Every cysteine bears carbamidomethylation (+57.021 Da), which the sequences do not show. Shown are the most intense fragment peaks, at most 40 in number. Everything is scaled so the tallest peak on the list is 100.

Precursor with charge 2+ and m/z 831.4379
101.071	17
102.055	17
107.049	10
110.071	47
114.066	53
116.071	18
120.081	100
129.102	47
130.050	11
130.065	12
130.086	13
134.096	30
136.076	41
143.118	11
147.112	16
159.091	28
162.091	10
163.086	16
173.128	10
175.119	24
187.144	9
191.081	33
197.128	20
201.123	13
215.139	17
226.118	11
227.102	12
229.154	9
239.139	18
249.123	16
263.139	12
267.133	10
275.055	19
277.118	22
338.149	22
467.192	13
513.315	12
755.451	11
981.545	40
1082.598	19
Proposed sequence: [Carbamyl]-FFEITPEKNPQLR [0.80]; anything else [0.20]
Precursor neutral mass: 1660.861 Da
Fragment assignments:
  175.12 y1 +R
  513.32 y4 +PQL
  755.45 y6 +KN
  981.55 y8 +PE
  1082.60 y9 +T
  191.08 b1 +[Carbamyl]-F
  338.15 b2 +F
  467.19 b3 +E
  163.09 a1
  101.07 imm. Q
  102.06 imm. E
  120.08 imm. F

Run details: Peptides were generated by digestion with trypsin.